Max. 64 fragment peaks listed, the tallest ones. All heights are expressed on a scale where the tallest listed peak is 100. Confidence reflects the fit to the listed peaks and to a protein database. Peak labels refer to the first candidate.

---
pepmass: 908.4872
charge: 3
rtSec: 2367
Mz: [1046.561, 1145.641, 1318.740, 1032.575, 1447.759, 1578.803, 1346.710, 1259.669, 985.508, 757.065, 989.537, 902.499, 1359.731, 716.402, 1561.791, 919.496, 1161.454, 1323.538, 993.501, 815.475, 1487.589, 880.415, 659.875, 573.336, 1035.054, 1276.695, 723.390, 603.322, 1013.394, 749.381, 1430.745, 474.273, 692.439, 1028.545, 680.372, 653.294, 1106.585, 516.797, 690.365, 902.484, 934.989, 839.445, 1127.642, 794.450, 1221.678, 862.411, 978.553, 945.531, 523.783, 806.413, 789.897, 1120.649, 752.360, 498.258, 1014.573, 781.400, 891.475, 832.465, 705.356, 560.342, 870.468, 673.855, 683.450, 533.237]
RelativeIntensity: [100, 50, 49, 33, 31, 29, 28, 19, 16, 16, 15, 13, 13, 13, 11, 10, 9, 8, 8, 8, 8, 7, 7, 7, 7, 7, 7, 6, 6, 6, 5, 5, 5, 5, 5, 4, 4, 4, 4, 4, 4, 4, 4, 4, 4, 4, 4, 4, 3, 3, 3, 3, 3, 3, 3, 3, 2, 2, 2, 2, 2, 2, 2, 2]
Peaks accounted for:
474.27 → y4
603.32 → y5 +E
716.40 → y6 +I
815.48 → y7 +V
902.50 → y8 +S
989.54 → y9 +S
1046.56 → y10 +G
523.78 → y10++
1259.67 → y12 +NV
1346.71 → y13 +S
673.86 → y13++
1447.76 → y14 +T
789.90 → y15++ +M
705.36 → b6
806.41 → b7 +T
919.50 → b8 +L
1032.58 → b9 +L
516.80 → b9++
1145.64 → b10 +I
573.34 → b10++
1276.70 → b11 +M
1578.80 → b14 +TSN
839.45 → b15++ +V
1028.55 → y10-H2O
1430.75 → y14-NH3
1014.57 → b9-H2O
1127.64 → b10-H2O
1359.73 → b12-H2O
680.37 → b12-H2O++
1561.79 → b14-NH3
781.40 → b14-NH3++
902.48 → precursor-H2O+++
Plausible peptides:
1. TVDFKNTLLIMTSNVGSSVIEK[Carbamidomethyl]GGR [0.65]
Neutral mass: 2722.440 Da

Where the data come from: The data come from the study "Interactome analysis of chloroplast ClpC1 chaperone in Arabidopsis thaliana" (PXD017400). Species of origin: Arabidopsis thaliana. In vivo substrate trapping of the chloroplast chaperone CLPC1 in Arabidopsis thaliana. Rosette leaf extracts from plants expressing STREPII-tagged CLPC1 wild type or a Walker B trap mutant were affinity purified and analysed by gel-slice LC-MS/MS to find enriched interactors. Proteins were cut into peptides with trypsin. Spectra were acquired on Q Exactive.